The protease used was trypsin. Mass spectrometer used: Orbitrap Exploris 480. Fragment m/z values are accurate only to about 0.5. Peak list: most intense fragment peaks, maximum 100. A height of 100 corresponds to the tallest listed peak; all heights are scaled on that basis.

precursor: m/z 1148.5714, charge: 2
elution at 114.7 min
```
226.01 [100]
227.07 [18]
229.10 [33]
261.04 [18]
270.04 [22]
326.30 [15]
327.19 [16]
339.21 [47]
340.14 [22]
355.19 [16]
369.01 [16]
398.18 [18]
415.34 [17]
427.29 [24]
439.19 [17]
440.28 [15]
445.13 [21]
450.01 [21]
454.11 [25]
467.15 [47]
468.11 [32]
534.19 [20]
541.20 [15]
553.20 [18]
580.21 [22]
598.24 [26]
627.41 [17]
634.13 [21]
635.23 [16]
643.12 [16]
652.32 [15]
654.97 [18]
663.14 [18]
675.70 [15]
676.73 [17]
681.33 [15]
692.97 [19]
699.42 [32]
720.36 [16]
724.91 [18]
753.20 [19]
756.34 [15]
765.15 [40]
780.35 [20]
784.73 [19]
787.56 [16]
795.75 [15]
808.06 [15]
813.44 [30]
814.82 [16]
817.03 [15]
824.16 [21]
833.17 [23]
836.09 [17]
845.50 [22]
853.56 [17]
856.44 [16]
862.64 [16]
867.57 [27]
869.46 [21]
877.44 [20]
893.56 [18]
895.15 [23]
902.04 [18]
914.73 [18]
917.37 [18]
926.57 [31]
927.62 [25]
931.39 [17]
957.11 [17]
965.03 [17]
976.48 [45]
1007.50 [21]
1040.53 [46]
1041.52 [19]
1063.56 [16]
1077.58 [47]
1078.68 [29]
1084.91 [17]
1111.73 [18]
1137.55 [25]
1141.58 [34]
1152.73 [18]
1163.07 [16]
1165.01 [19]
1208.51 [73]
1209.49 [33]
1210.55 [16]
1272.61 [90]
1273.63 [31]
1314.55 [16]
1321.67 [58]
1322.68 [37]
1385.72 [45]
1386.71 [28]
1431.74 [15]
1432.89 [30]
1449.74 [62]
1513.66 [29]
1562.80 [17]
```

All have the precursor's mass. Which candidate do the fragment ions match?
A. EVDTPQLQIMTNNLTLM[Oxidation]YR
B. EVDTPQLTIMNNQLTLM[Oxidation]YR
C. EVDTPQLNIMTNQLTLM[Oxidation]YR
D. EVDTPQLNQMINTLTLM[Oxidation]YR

Answer: A
Totals of matched b and y ions: 12 for A, 7 for B, 8 for C and 7 for D.

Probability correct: 0.98
Marked peaks: b2+ 229.10; b4+ 445.13; y3-H2O+ 467.15; y4+ 598.24; b6-H2O+ 652.32; y5-H2O+ 681.33; y5+ 699.42; y7+ 926.57; b9-NH3+ 1007.50; y8+ 1040.53; y8+ M+1 1041.52; b10-H2O+ 1137.55; y9+ 1141.58; y10+ 1272.61; y10+ M+1 1273.63; y11+ 1385.72; y11+ M+1 1386.71; y12+ 1513.66